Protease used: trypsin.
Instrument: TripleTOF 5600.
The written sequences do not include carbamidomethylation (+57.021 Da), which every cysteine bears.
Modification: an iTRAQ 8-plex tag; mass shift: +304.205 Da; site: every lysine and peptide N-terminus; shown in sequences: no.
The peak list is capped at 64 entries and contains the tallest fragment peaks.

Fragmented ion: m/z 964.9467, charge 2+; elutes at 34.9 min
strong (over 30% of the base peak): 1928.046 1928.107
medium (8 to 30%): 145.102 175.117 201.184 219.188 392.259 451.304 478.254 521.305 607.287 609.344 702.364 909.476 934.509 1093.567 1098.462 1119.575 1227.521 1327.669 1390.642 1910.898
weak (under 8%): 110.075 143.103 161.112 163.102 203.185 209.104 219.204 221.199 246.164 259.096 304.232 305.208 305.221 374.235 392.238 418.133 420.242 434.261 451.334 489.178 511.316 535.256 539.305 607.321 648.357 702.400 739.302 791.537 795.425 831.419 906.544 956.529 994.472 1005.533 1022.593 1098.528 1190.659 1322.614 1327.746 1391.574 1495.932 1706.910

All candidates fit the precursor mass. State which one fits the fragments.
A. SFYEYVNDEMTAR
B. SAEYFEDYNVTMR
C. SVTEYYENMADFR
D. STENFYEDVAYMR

The peptide is SFYEYVNDEMTAR (A). For the b and y ions, the match counts are 14 for A, 2 for B, 2 for C and 2 for D.

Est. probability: 0.99
Ion assignments:
175.117 y(1)
246.164 y(2)
305.208 tag ion
392.238 b(1)
478.254 y(4)
511.316 a(2)
521.305 b(2)-H2O
539.305 b(2)
607.287 y(5)
702.364 b(3)
831.419 b(4)
994.472 b(5)
1093.567 b(6)
1098.462 y(9)
1227.521 y(10)
1322.614 b(8)
1390.642 y(11)